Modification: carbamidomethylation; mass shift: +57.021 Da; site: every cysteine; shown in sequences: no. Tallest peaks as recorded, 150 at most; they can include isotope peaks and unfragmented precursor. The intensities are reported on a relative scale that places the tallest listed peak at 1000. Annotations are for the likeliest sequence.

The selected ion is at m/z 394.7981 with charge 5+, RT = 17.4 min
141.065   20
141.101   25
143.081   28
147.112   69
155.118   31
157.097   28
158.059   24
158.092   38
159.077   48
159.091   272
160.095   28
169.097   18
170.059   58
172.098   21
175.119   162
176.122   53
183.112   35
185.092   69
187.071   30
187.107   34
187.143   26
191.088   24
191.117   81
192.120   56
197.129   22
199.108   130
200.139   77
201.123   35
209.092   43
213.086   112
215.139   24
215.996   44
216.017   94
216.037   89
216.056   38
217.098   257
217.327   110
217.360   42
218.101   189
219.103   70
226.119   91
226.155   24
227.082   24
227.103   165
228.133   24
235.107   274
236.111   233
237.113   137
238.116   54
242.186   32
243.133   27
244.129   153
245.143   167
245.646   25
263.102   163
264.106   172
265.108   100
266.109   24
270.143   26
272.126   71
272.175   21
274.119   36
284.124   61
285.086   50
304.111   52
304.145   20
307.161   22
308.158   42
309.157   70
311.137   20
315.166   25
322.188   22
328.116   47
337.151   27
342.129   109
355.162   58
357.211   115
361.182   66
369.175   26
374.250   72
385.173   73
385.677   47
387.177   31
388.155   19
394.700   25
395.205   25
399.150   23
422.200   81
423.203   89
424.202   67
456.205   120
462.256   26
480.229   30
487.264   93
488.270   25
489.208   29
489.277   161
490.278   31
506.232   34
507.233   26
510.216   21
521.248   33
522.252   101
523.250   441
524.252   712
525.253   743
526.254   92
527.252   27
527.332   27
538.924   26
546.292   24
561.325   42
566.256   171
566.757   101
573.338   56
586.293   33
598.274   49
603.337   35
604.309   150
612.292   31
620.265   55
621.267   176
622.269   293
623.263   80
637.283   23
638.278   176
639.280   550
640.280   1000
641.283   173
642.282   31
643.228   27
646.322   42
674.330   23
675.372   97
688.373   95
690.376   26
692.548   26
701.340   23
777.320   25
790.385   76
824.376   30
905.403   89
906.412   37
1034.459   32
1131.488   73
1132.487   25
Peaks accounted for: 159.091 imm W, 566.256 y9(2+), 245.143 y4(2+), 489.277 y4, 604.309 y5, 357.211 b3, 566.757 y9(2+) M+1, 905.403 y7, 200.139 y2-18, 790.385 y6, 1131.488 y9, 374.250 y3, 147.112 y1, 906.412 y7 M+1, 201.123 y2-17, 506.232 y13(3+), 586.293 y5-18, 242.186 b2, 1034.459 y8, 387.177 y6-17(2+), 490.278 y4 M+1, 160.095 imm W M+1, 1132.487 y9 M+1, 245.646 y4(2+) M+1, 701.340 y12(2+)
Sequences that fit:
* IKDPDAAKPEDWDDRAK | 99%
Elemental formula: C85H132N24O30; Cleavages seen: 12 of 16; From protein: Calreticulin (CALR, P52193); Residues whose order the peaks leave open: I1-K2, A6-K8, R15-A16

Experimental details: Source organism: Bos taurus. Sample details: material: anterior pituitary; time: 21 weeks of age. The digest was prepared with trypsin. The measurements used Q Exactive HF as the mass spectrometer and HCD for fragmentation.